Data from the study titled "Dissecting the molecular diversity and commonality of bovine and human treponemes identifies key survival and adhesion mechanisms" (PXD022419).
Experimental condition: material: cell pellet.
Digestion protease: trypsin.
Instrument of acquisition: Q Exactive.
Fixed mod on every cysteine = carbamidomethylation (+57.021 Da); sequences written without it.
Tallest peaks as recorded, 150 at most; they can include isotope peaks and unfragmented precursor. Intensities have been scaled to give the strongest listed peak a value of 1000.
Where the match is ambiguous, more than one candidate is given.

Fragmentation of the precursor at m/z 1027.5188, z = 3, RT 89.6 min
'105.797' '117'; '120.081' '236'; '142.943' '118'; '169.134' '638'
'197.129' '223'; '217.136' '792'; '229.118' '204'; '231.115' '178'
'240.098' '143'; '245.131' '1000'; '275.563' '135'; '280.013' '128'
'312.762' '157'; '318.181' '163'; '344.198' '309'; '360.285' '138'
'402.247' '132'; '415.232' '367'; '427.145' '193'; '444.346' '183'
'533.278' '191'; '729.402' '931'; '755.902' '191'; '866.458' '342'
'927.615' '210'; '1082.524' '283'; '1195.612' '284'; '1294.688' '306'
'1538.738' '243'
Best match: IMVEQEDAPVFAVLDEVISEHPVMLNR (probable)
Chemical formula: C136H218N34O43S2
Theoretical neutral mass: 3079.5358 Da
Error: -0.4 ppm
Share of listed intensity explained: 70%
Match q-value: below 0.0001
Peak identities:
* 245.131 = b2
* 729.402 = y6
* 217.136 = a2
* 415.232 = int. APVF
* 866.458 = y7
* 344.198 = b3
* 1294.688 = y11
* 1195.612 = y10
* 1082.524 = y9
* 1538.738 = y13
* 120.081 = Imm-F
* 229.118 = int. VE
* 533.278 = y4
* 231.115 = int. MV
* 318.181 = int. VFA
* 402.247 = y3